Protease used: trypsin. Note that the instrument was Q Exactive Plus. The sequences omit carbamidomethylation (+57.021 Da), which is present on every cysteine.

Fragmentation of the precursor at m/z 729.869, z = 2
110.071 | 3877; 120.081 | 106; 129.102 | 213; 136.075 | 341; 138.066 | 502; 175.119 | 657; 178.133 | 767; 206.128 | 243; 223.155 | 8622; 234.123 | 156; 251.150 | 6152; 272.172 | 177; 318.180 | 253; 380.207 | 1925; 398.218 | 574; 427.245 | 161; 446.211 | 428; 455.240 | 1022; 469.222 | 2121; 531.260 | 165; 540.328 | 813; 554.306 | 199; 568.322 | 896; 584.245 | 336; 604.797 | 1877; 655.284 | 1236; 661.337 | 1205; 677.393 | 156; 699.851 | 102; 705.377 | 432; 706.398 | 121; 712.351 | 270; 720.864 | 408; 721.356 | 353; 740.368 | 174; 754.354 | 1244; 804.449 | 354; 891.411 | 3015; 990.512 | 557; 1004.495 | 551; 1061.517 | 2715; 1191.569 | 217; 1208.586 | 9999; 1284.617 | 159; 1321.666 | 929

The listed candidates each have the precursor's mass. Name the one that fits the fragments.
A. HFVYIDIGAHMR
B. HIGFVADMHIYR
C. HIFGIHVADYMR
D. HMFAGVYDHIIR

Candidate C: HIFGIHVADYMR.

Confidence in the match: 99%
Interpreted peaks:
m/z 175.119: y1
m/z 469.222: y3
m/z 584.245: y4
m/z 655.284: y5
m/z 754.354: y6
m/z 891.411: y7
m/z 446.211: y7 2+
m/z 1004.495: y8
m/z 1061.517: y9
m/z 531.260: y9 2+
m/z 1208.586: y10
m/z 604.797: y10 2+
m/z 1321.666: y11
m/z 661.337: y11 2+
m/z 251.150: b2
m/z 398.218: b3
m/z 455.240: b4
m/z 568.322: b5
m/z 705.377: b6
m/z 804.449: b7
m/z 990.512: b9
m/z 1284.617: b11
m/z 1191.569: y10-NH3
m/z 380.207: b3-H2O
m/z 223.155: a2
m/z 427.245: a4
m/z 540.328: a5
m/z 720.864: parent-H2O 2+
m/z 721.356: parent-NH3 2+
m/z 318.180: internal IFG
m/z 110.071: immonium H
m/z 120.081: immonium F
m/z 136.075: immonium Y